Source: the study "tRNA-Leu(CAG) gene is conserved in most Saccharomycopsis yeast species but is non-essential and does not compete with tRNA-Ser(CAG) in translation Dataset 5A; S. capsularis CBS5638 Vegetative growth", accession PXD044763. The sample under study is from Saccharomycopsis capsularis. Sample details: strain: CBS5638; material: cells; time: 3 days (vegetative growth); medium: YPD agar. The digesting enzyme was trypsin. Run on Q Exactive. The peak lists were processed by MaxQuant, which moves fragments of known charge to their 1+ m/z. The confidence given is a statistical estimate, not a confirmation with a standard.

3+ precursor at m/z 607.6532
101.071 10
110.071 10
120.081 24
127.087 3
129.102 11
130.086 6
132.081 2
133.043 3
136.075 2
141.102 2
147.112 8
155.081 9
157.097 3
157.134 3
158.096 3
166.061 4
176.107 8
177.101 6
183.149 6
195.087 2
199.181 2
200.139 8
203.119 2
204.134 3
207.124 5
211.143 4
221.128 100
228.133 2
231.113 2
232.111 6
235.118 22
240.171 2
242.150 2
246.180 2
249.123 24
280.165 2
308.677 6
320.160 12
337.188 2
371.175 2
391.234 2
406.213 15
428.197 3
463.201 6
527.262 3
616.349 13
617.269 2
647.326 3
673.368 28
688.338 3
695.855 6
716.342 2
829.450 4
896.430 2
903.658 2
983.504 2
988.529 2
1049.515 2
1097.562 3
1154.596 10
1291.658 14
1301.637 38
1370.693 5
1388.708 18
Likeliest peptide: TFAIPHGGGGPGVGPIC[+57.0215]VK
Assignment confidence: confident
Modifications: carbamidomethylation on C17
Elemental formula: C82H129N23O22S
Calculated monoisotopic mass: 1819.9403 Da
Precursor mass error: -1.4 ppm
Backbone bonds with an ion: 12 of 18
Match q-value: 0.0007
Measured neutral mass: 1819.938 Da
Residues whose order the peaks leave open: T1-F2, G7-P11, P15-I16
Explained peaks: 110.071 -> immonium H, 120.081 -> immonium F, 127.087 -> GP-CO internal, 129.102 -> y1-H2O, 130.086 -> y1-NH3, 133.043 -> immonium C(cam), 147.112 -> y1, 155.081 -> GP internal, 157.097 -> GV internal, 183.149 -> IP-CO internal, 195.087 -> HG internal, 207.124 -> PH-CO internal, 211.143 -> IP internal, 221.128 -> a2, 231.113 -> b2-H2O, 235.118 -> PH internal, 246.180 -> y2, 249.123 -> b2, 308.677 -> y5^2, 320.160 -> b3, 337.188 -> y6^2, 371.175 -> PIC[+57.0215] internal, 406.213 -> y3, 428.197 -> GPIC[+57.0215] internal, 463.201 -> PHGGGG internal, 616.349 -> y5, 673.368 -> y6, 829.450 -> y8, 1049.515 -> b12, 1154.596 -> y13, 1291.658 -> y14, 1388.708 -> y15